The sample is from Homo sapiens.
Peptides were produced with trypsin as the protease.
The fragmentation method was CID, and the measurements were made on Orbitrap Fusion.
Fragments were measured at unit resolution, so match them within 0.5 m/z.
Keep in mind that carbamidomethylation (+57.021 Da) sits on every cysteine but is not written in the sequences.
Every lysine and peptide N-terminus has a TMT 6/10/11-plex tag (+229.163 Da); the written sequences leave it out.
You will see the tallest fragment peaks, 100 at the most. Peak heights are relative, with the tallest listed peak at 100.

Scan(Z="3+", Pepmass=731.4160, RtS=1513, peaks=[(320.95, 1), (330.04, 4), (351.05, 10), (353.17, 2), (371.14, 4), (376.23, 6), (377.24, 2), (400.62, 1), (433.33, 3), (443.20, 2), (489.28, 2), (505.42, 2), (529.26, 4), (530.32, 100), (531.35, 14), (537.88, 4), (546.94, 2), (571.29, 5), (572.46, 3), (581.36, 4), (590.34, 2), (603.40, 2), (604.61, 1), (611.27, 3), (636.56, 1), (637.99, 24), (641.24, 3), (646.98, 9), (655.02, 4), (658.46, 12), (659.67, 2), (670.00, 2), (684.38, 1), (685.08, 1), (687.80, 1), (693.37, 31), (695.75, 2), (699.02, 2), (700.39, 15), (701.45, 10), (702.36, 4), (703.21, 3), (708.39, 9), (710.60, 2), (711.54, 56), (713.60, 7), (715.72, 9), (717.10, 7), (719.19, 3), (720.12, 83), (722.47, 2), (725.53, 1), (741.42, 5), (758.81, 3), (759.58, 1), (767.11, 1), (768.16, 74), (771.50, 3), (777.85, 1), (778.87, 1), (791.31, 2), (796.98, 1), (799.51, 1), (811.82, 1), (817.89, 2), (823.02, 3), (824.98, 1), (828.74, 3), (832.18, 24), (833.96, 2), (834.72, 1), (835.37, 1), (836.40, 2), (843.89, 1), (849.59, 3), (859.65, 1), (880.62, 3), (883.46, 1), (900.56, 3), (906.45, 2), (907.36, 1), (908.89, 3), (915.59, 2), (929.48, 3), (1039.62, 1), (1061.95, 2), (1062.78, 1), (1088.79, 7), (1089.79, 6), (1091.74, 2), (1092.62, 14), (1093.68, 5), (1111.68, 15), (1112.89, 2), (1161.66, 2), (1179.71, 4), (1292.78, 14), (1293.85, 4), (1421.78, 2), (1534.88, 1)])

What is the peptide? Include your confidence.
LQTQQTYSIELQPGK 0.99

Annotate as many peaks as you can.
* 351.05 = b4^2
* 376.23 = y1
* 377.24 = y1+i
* 433.33 = y2
* 530.32 = y3
* 531.35 = y3+i
* 537.88 = b7-H2O^2
* 546.94 = b7^2
* 581.36 = b8-H2O^2
* 590.34 = b8^2
* 637.99 = b9-H2O^2
* 646.98 = b9^2
* 658.46 = y4
* 700.39 = b4
* 711.54 = b10^2
* 768.16 = b11^2
* 771.50 = y5
* 823.02 = b12-H2O^2
* 832.18 = b12^2
* 880.62 = b13^2
* 900.56 = y6
* 908.89 = b14^2
* 929.48 = b6
* 1092.62 = b7
* 1093.68 = b7+i
* 1179.71 = b8
* 1292.78 = b9
* 1293.85 = b9+i
* 1421.78 = b10
* 1534.88 = b11

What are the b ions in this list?
b4, b6, b7, b8, b9, b10, b11, b12, b13 and b14.

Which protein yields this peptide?
Beta-mannosidase (MANBA, O00462), residues 258 to 272.

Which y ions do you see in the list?
y1, y2, y3, y4, y5 and y6.

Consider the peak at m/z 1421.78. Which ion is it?
The ion observed at m/z 1421.78 is b10. It represents the first 10 residues (LQTQQTYSIE), charge 1+.